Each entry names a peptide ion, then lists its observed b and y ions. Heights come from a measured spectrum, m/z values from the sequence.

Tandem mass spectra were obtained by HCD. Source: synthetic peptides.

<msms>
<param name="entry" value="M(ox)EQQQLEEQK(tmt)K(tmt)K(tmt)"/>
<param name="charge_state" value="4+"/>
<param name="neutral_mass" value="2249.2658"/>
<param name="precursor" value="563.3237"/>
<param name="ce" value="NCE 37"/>
<mz>277.085 376.276 405.144 406.955 449.969 492.983 530.678 573.364 609.929 616.050 658.737 674.450 701.751 738.971 795.513 859.543</mz>
<intensity>21.4 20.2 15.5 22.6 51.2 65.5 100.0 77.4 11.9 71.4 61.9 9.5 8.3 21.4 17.9 10.7</intensity>
<assignment>"b2" "y1" "b3" "y4³⁺" "y5³⁺" "y6³⁺" "y7³⁺" "y8³⁺" "y4²⁺" "y9³⁺" "y10³⁺" "y5²⁺" "y11³⁺" "y6²⁺" "y7²⁺" "y8²⁺"</assignment>
</msms>

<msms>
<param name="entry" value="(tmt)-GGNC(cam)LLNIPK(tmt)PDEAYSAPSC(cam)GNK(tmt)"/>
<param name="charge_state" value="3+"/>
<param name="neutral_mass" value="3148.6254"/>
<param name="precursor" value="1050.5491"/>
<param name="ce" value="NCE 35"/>
<mz>287.192 344.213 376.276 446.231 458.256 490.319 547.340 618.287 707.371 731.371 763.450 794.403 844.455 869.490 891.456 934.011 958.498 962.493 969.530 1040.033 1049.525 1051.061 1071.582 1094.577 1096.575 1130.096 1168.635 1210.138 1212.588 1283.625 1412.668 1525.892 1527.695 1624.747</mz>
<intensity>6.0 3.0 24.0 3.0 10.0 6.0 13.0 27.0 11.0 36.0 40.0 6.0 35.0 36.0 86.0 12.0 100.0 23.0 10.0 31.0 25.0 12.0 54.0 7.0 3.0 5.0 3.0 3.0 14.0 9.0 20.0 5.0 3.0 33.0</intensity>
<assignment>"b1" "b2" "y1" "y6²⁺" "b3" "y2" "y3" "b4" "y4" "b5" "b10²⁺" "y5" "b6" "b12²⁺" "y6" "b13²⁺" "b7" "y7" "b14²⁺" "y15²⁺" "y8" "b15²⁺" "b8" "b16²⁺" "y16²⁺" "b17²⁺" "b9" "y18²⁺" "y9" "y10" "y11" "b10" "y12" "y13"</assignment>
</msms>

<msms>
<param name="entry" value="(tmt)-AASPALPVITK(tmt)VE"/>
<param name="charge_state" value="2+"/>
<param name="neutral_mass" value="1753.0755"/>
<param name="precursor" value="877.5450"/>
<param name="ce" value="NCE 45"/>
<mz>301.207 372.244 459.276 556.329 604.387 627.366 705.434 740.450 818.518 837.503 917.587 936.572 1014.640 1049.656 1127.724</mz>
<intensity>100.0 91.0 88.0 7.0 14.0 87.0 20.0 39.0 11.0 4.0 2.0 6.0 12.0 2.0 1.0</intensity>
<assignment>"b1" "b2" "b3" "b4" "y3" "b5" "y4" "b6" "y5" "b7" "y6" "b8" "y7" "b9" "y8"</assignment>
</msms>

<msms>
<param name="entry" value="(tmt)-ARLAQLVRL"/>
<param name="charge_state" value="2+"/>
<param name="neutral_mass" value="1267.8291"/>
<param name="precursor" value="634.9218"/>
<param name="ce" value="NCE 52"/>
<mz>132.102 288.203 301.207 321.218 385.248 387.271 441.790 457.308 491.324 628.414 641.430 699.451 769.488 812.535 882.572</mz>
<intensity>7.7 23.1 51.9 28.9 100.0 25.0 21.2 36.5 7.7 5.8 75.0 50.0 61.5 7.7 11.5</intensity>
<assignment>"y1" "y2" "b1" "b4²⁺" "b5²⁺" "y3" "b6²⁺" "b2" "b7²⁺" "y5" "b4" "y6" "b5" "y7" "b6"</assignment>
</msms>

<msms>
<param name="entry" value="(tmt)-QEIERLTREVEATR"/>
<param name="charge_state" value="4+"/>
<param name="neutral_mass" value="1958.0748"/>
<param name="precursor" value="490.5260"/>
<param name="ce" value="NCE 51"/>
<mz>175.119 276.167 347.204 358.229 419.249 430.733 443.253 462.263 476.246 481.257 487.271 495.286 499.795 537.799 538.300 550.319 575.315 600.355 704.357 729.398 742.425 842.465 885.499 961.506 1099.631</mz>
<intensity>94.0 17.0 46.0 100.0 6.0 2.0 19.0 4.0 36.0 4.0 97.0 2.0 2.0 6.0 5.0 7.0 20.0 19.0 15.0 14.0 1.0 1.0 1.0 2.0 1.0</intensity>
<assignment>"y1" "y2" "y3" "b1" "b8³⁺" "y7²⁺" "b5²⁺" "b9³⁺" "y4" "y8²⁺" "b2" "b10³⁺" "b6²⁺" "y9²⁺" "b11³⁺" "b7²⁺" "y5" "b3" "y6" "b4" "b10²⁺" "b12²⁺" "b5" "y8" "b7"</assignment>
</msms>

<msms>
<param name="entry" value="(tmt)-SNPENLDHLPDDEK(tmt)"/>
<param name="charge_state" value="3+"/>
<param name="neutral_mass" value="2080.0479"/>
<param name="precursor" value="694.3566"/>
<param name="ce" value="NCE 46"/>
<mz>317.202 376.276 416.716 431.245 505.318 528.298 568.780 620.345 657.341 735.372 771.383 832.425 884.468 945.509 999.494</mz>
<intensity>26.0 24.0 1.0 100.0 29.0 6.0 3.0 19.0 35.0 13.0 46.0 30.0 9.0 2.0 49.0</intensity>
<assignment>"b1" "y1" "y5²⁺" "b2" "y2" "b3" "b8²⁺" "y3" "b4" "y4" "b5" "y5" "b6" "y6" "b7"</assignment>
</msms>

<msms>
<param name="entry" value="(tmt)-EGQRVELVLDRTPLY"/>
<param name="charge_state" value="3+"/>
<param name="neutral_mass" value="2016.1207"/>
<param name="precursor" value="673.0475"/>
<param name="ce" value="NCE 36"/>
<mz>182.081 295.165 350.701 359.213 392.218 400.235 416.234 464.756 493.266 521.298 544.293 570.832 627.374 649.367 659.374 684.888 762.938 764.394 813.462 829.965 877.478 976.546 1089.630 1218.673 1317.741</mz>
<intensity>21.0 10.0 50.0 24.0 38.0 7.0 10.0 65.0 8.0 24.0 17.0 54.0 29.0 58.0 7.0 100.0 5.0 20.0 7.0 22.0 29.0 22.0 21.0 8.0 7.0</intensity>
<assignment>"y1" "y2" "b4²⁺" "b1" "y3" "b5²⁺" "b2" "b6²⁺" "y4" "b7²⁺" "b3" "b8²⁺" "b9²⁺" "y5" "y11²⁺" "b10²⁺" "b11²⁺" "y6" "b12²⁺" "y14²⁺" "y7" "y8" "y9" "y10" "y11"</assignment>
</msms>

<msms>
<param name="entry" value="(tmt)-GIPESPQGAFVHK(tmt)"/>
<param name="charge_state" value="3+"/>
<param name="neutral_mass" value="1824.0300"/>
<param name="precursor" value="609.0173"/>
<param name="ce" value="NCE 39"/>
<mz>257.171 287.192 306.705 376.276 380.239 400.276 415.758 444.269 497.328 513.335 556.824 600.340 612.403 626.371 713.403 759.471 830.509 887.530 938.514 995.536 1015.589 1066.573 1112.641 1213.641 1312.710</mz>
<intensity>55.0 15.0 11.0 70.0 6.0 73.0 2.0 6.0 2.0 100.0 9.0 4.0 31.0 52.0 88.0 20.0 6.0 18.0 6.0 7.0 3.0 11.0 3.0 7.0 2.0</intensity>
<assignment>"y2²⁺" "b1" "y3²⁺" "y1" "y4²⁺" "b2" "y5²⁺" "y6²⁺" "b3" "y2" "y8²⁺" "y9²⁺" "y3" "b4" "b5" "y4" "y5" "y6" "b7" "b8" "y7" "b9" "y8" "b10" "b11"</assignment>
</msms>

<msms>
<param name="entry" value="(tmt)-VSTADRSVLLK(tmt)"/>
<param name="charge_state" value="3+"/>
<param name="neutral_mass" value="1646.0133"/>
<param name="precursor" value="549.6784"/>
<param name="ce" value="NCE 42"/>
<mz>329.239 376.276 416.271 430.245 472.826 473.761 489.360 517.318 523.296 530.340 579.838 588.355 602.444 616.382 636.380 659.898 701.512 703.382 788.544</mz>
<intensity>38.0 100.0 20.0 26.0 55.0 7.0 76.0 22.0 8.0 4.0 17.0 28.0 61.0 11.0 8.0 27.0 15.0 46.0 28.0</intensity>
<assignment>"b1" "y1" "b2" "b6²⁺" "y6²⁺" "b7²⁺" "y2" "b3" "b8²⁺" "y7²⁺" "b9²⁺" "b4" "y3" "y9²⁺" "b10²⁺" "y10²⁺" "y4" "b5" "y5"</assignment>
</msms>

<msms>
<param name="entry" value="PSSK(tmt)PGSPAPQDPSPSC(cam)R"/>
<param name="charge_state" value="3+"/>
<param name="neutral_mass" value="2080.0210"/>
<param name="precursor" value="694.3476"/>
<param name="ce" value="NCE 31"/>
<mz>175.119 185.092 315.195 352.163 363.721 435.748 484.274 519.234 519.793 522.232 568.319 606.266 629.382 632.348 689.862 703.319 726.830 783.456 818.346 870.488 946.405 948.975 992.491 1038.578 1043.458 1114.495 1211.547 1378.716 1452.654</mz>
<intensity>6.0 6.0 13.0 5.0 4.0 18.0 7.0 7.0 36.0 54.0 3.0 17.0 31.0 6.0 30.0 100.0 7.0 3.0 20.0 23.0 6.0 4.0 3.0 40.0 55.0 7.0 16.0 3.0 4.0</intensity>
<assignment>"y1" "b2" "b4²⁺" "y6²⁺" "b5²⁺" "b7²⁺" "b8²⁺" "y4" "b9²⁺" "y9²⁺" "b10²⁺" "y5" "b4" "b11²⁺" "b12²⁺" "y6" "y14²⁺" "b6" "y7" "b7" "y8" "y16²⁺" "y17²⁺" "b9" "y9" "y10" "y11" "b12" "y14"</assignment>
</msms>

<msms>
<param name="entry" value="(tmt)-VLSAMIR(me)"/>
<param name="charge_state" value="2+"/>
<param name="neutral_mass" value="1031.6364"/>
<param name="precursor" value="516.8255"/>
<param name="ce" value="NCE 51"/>
<mz>189.135 302.219 329.239 442.323 504.296 529.355 591.328 600.392 704.412 731.432</mz>
<intensity>100.0 6.0 57.0 43.0 4.0 89.0 5.0 46.0 5.0 5.0</intensity>
<assignment>"y1" "y2" "b1" "b2" "y4" "b3" "y5" "b4" "y6" "b5"</assignment>
</msms>

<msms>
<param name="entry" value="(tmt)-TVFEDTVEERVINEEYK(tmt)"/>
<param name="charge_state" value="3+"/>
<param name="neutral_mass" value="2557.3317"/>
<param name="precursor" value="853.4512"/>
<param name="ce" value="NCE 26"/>
<mz>331.218 376.276 430.286 539.339 577.355 640.364 668.382 704.885 706.397 718.367 767.901 769.407 797.424 821.424 824.443 869.465 881.465 911.467 922.472 926.978 945.986 991.499 1010.507 1021.540 1024.551 1065.034 1092.039 1114.568 1123.620 1150.583 1279.625</mz>
<intensity>40.3 51.6 29.0 29.0 14.5 29.0 27.4 77.4 16.1 19.4 4.8 6.5 12.9 90.3 4.8 100.0 8.1 30.6 27.4 16.1 12.9 16.1 16.1 24.2 19.4 29.0 8.1 27.4 19.4 30.6 8.1</intensity>
<assignment>"b1" "y1" "b2" "y2" "b3" "y8²⁺" "y3" "y9²⁺" "b4" "b10²⁺" "b11²⁺" "y10²⁺" "y4" "b5" "b12²⁺" "y12²⁺" "b13²⁺" "y5" "b6" "y13²⁺" "b14²⁺" "y14²⁺" "b15²⁺" "b7" "y6" "y15²⁺" "b16²⁺" "y16²⁺" "y7" "b8" "b9"</assignment>
</msms>

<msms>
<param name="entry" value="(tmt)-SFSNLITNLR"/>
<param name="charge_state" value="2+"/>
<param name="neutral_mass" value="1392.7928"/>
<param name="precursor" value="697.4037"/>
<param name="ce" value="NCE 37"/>
<mz>175.119 288.203 317.202 402.246 464.271 503.294 551.303 616.378 665.346 729.462 778.430 843.505 891.514 930.537 992.561 1077.605 1106.604</mz>
<intensity>67.0 13.0 39.0 8.0 20.0 15.0 15.0 12.0 83.0 11.0 100.0 10.0 37.0 25.0 16.0 23.0 17.0</intensity>
<assignment>"y1" "y2" "b1" "y3" "b2" "y4" "b3" "y5" "b4" "y6" "b5" "y7" "b6" "y8" "b7" "y9" "b8"</assignment>
</msms>